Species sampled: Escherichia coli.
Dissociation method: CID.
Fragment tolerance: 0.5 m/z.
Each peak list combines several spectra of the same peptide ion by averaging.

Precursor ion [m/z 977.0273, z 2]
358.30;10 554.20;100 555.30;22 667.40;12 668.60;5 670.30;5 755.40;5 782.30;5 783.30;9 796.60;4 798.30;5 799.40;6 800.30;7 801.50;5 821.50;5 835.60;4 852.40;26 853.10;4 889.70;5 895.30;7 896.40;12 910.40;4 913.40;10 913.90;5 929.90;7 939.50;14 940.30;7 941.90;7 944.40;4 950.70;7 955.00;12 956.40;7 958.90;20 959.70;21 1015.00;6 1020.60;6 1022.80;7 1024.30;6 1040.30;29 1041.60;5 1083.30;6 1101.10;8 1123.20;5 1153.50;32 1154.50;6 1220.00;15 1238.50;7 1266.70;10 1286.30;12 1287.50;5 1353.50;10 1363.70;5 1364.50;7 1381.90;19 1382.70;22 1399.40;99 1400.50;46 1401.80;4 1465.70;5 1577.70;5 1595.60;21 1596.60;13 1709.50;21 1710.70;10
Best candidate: GVDLGNMIITSGQIPVNPK
Estimated probability: 99%
Alternative assignments: none close
Mods: none | Formula: C85H145N23O27S | Calculated mass: 1952.0401 Da | Bonds covered: 8 of 18
Annotated peaks: y3 = 358.30; y5 = 554.20; y6 = 667.40; y8 = 852.40; y9 = 939.50; y10 = 1040.30; y11 = 1153.50; y12 = 1266.70; b8 = 800.30; b9 = 913.40; b13 = 1286.30; b14 = 1399.40; b16 = 1595.60; b7-NH3 = 670.30; b8-H2O = 782.30; b8-NH3 = 783.30; b9-H2O = 895.30; b9-NH3 = 896.40; b11-H2O = 1083.30; b14-NH3 = 1382.70; b16-H2O = 1577.70; y5 isotope = 555.30; y6 isotope = 668.60; y11 isotope = 1154.50; b13 isotope = 1287.50; b14 isotope = 1400.50; b16 isotope = 1596.60